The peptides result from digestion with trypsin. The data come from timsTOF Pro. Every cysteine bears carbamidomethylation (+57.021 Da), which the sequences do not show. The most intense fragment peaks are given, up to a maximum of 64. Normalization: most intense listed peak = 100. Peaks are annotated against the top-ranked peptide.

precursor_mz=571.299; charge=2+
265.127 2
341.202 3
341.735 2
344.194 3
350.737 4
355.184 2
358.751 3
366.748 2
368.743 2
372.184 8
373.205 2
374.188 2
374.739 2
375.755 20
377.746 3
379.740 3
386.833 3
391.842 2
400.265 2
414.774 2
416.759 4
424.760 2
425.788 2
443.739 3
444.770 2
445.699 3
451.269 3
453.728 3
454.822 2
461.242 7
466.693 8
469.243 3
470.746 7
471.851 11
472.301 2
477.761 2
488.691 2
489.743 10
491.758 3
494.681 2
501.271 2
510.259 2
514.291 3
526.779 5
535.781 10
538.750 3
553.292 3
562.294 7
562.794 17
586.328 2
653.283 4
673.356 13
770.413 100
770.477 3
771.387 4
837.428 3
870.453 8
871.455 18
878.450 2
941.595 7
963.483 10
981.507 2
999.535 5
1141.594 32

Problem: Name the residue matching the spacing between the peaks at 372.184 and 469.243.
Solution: Delta = 97.059; match: proline (P) (residue mass 97.053).

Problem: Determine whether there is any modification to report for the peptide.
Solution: No modifications to list.

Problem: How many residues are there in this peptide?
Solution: Length: 11 residues.

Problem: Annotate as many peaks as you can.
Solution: 344.19 = a_4, 372.18 = b_4, 400.27 = y_3, 469.24 = b_5, 491.76 = y_9-NH3(2+), 526.78 = y_10-H2O(2+), 535.78 = y_10(2+), 562.29 = p-H2O(2+), 562.79 = p-NH3(2+), 586.33 = y_5, 653.28 = b_7-H2O, 673.36 = y_6, 770.41 = y_7, 871.46 = y_8, 981.51 = y_9-H2O, 999.54 = y_9, 1141.59 = p

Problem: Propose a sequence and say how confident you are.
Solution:
1. AAQTPSDAKPR (prob. 0.99)

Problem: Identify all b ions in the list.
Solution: b4 and b5.